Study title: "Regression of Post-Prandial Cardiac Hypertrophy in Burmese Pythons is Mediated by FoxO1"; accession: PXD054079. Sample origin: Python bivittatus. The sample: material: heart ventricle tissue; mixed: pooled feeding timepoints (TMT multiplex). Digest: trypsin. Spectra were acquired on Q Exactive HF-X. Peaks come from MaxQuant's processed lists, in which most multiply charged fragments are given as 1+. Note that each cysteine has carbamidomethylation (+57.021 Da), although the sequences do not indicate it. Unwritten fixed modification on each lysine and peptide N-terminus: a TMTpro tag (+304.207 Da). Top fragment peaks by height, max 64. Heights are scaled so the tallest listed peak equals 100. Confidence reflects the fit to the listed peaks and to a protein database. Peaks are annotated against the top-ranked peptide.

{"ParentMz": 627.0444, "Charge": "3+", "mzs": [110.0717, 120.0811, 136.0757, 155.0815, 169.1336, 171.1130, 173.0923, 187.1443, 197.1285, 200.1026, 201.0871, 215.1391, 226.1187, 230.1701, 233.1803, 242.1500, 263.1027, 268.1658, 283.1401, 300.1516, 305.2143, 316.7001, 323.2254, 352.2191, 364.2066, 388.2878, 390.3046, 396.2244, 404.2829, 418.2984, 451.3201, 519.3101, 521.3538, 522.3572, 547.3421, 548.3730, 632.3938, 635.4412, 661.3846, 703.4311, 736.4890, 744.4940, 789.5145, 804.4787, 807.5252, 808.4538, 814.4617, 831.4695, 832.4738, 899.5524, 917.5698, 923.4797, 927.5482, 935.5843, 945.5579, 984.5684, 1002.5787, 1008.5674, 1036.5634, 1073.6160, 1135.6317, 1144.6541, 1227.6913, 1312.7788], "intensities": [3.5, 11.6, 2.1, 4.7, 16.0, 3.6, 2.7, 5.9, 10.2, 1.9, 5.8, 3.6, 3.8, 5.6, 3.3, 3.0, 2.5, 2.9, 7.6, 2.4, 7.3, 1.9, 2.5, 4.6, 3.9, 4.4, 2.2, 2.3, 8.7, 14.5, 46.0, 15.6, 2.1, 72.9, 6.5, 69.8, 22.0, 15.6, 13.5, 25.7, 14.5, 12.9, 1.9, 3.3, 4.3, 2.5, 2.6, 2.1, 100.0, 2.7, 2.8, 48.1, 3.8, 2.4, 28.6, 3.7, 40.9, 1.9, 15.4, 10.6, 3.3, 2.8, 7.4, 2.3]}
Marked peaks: 451.3201 -> y1, 548.3730 -> y2, 744.4940 -> y4, 418.2984 -> b1, 547.3421 -> b2, 661.3846 -> b3, 808.4538 -> b4, 923.4797 -> b5, 1036.5634 -> b6, 1135.6317 -> b7, 390.3046 -> a1, 1008.5674 -> a6, 120.0811 -> F immonium, 305.2143 -> intact tag
Potential peptides:
* IENFDLVPVPK (99%)
PTMs: only the fixed ones; Calculated mass: 1878.1112 Da; Mass error: +0.1 ppm; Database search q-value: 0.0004; Taxon: Python bivittatus; Order not fixed by the main ion series: P8-V9